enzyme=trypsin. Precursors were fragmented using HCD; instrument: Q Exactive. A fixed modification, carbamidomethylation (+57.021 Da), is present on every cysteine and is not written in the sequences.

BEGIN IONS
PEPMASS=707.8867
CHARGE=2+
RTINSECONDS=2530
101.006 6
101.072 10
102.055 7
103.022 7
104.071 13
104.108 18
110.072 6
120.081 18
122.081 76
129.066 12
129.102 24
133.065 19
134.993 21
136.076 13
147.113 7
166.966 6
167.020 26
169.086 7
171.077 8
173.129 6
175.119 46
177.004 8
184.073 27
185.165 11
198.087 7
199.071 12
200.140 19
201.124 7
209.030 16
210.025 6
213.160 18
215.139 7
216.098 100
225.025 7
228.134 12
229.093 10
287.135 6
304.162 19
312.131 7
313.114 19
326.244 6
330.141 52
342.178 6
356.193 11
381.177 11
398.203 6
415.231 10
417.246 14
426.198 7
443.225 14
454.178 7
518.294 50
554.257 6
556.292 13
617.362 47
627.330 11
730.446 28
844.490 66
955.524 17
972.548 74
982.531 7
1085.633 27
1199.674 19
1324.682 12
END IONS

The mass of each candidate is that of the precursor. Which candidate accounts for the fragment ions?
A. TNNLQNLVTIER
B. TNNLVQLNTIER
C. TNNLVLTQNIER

TNNLQNLVTIER, choice A. Per candidate, the matched b and y ions number 13 for A, 10 for B and 9 for C.

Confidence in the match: 99%
Annotation:
216.098,b2+
972.548,y8+
844.490,y7+
330.141,b3+
518.294,y4+
617.362,y5+
175.119,y1+
730.446,y6+
1085.633,y9+
200.140,internal NL-CO
1199.674,y10+
313.114,b3-NH3+
304.162,y2+
213.160,internal LV
955.524,y8-NH3+
443.225,b4+
417.246,y3+
199.071,b2-NH3+
228.134,internal NL
185.165,internal LV-CO
356.193,internal NLQ
101.072,immonium Q
229.093,internal NN
415.231,a4+
426.198,b4-NH3+
201.124,internal VT
198.087,b2-H2O+
102.055,immonium E
312.131,b3-H2O+
215.139,internal TI
342.178,internal NNL
554.257,b5-NH3+
173.129,internal VT-CO
287.135,y2-NH3+